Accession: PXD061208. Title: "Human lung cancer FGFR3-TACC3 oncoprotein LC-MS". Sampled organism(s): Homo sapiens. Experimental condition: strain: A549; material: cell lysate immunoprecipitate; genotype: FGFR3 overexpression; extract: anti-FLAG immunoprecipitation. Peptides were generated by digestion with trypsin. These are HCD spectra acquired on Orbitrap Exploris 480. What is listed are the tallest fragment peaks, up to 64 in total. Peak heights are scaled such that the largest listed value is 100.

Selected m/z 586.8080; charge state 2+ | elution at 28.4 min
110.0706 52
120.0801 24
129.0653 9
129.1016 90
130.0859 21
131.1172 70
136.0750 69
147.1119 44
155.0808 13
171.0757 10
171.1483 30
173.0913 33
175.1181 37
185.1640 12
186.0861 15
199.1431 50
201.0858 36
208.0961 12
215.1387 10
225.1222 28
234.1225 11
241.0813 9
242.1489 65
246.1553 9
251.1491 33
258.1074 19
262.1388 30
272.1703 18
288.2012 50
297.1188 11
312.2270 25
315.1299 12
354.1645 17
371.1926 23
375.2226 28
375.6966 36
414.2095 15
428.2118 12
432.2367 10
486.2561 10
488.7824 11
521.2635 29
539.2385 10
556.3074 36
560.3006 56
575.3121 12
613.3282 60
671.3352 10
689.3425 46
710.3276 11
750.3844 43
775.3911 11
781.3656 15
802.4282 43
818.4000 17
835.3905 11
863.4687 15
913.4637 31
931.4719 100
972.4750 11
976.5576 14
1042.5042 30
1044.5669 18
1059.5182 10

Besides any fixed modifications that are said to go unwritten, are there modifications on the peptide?
No, none.

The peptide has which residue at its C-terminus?
Lysine, symbol K.

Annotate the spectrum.
147.11: y1+ +K, 262.14: y2+ +D, 375.22: y3+ +L, 560.30: y5+ +GQ, 689.34: y6+ +E, 802.43: y7+ +L, 931.47: y8+ +E, 1059.52: y9+ +Q, 242.15: b2+ +IQ, 371.19: b3+ +E, 129.10: y1-H2O+, 130.09: y1-NH3+, 486.26: y4-NH3+, 671.34: y6-H2O+, 913.46: y8-H2O+, 1042.50: y9-NH3+, 521.26: y9-H2O++, 225.12: b2-NH3+, 354.16: b3-NH3+, 781.37: b7-NH3+, 297.12: int. EGQ-H2O, 315.13: int. EGQ, 428.21: int. LEGQ

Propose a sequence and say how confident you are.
{"IQELEGQLDK": "99%"}

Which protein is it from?
Centromere protein F (CENPF, P49454), residues 20 to 29.